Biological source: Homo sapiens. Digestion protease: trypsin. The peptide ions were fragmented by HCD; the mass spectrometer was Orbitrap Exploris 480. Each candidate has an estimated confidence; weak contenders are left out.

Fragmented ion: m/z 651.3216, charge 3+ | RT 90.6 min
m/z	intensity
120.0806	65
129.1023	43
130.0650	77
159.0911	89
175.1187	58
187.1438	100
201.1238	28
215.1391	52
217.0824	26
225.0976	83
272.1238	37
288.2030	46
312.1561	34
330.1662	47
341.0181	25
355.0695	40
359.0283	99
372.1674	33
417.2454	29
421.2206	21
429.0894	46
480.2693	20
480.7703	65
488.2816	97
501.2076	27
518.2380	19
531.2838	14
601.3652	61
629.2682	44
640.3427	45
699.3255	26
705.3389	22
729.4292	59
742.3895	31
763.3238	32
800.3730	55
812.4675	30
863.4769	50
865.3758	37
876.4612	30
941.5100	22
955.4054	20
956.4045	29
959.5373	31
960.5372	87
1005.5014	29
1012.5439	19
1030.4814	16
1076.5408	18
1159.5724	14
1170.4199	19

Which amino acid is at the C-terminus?
Arginine (R)

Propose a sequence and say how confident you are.
  LTDLASQM[Oxidation]AEM[Oxidation]QLAELR, probability 0.99

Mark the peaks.
175.1187: y1
187.1438: a2
215.1391: b2
288.2030: y2
312.1561: b3-H2O
330.1662: b3
417.2454: y3
488.2816: y4
601.3652: y5
729.4292: y6
812.4675: y7-CH4SO
876.4612: y7
941.5100: y8-CH4SO
1005.5014: y8
1012.5439: y9-CH4SO
1076.5408: y9
1159.5724: y10-CH4SO

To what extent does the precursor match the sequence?
+2.0 ppm, based on a calculated m/z of 651.3203.

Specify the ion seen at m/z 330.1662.
The peak at m/z 330.1662 is b3: the first 3 residues (LTD), charge 1+.